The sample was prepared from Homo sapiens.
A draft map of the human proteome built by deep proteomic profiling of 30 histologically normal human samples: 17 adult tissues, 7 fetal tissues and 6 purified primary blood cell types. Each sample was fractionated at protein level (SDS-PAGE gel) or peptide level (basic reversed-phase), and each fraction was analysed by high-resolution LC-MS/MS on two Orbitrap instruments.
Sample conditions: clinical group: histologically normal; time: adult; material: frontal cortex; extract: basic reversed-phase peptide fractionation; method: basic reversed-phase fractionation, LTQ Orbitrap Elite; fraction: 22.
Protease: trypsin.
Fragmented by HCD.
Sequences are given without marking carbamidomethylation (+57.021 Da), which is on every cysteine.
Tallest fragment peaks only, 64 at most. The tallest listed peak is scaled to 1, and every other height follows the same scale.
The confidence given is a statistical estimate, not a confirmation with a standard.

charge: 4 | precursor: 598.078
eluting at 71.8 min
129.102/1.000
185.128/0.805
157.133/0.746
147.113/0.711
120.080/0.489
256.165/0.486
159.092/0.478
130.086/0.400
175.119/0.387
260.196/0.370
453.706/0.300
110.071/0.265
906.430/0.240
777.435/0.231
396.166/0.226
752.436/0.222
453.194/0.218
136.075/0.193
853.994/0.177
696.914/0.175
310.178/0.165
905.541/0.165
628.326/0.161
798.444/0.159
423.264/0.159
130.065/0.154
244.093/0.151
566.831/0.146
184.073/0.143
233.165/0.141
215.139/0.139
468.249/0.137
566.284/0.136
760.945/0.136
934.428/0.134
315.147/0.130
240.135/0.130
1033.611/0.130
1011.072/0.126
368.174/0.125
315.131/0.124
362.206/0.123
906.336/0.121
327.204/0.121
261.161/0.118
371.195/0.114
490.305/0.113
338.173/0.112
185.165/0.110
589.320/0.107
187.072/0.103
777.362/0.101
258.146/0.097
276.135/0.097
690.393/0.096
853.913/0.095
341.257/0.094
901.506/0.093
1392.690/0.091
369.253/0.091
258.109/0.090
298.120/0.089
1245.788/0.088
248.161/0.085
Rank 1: LAALADQWQFLVQKSAEKSQK
Probability correct: 90%
Modifications: none
Share of listed intensity explained: 51%
Bonds covered: 11 of 20
Protein: Spectrin alpha chain, non-erythrocytic 1 (SPTAN1, Q13813)
Taxon: Homo sapiens
Measured neutral mass: 2388.283 Da
Peaks accounted for:
147.113 y(1)
362.206 y(3)
490.305 y(4)
310.178 y(5) 2+
690.393 y(6)
566.831 y(10) 2+
696.914 y(12) 2+
760.945 y(13) 2+
185.128 b(2)
256.165 b(3)
369.253 b(4)
129.102 y(1)-H2O
130.086 y(1)-NH3
258.146 y(2)-NH3
798.444 b(14)-NH3 2+
157.133 a(2)
341.257 a(4)
315.131 int(ADQ)
327.204 int(AALA)
371.195 int(ALAD)
120.080 imm(F)
159.092 imm(W)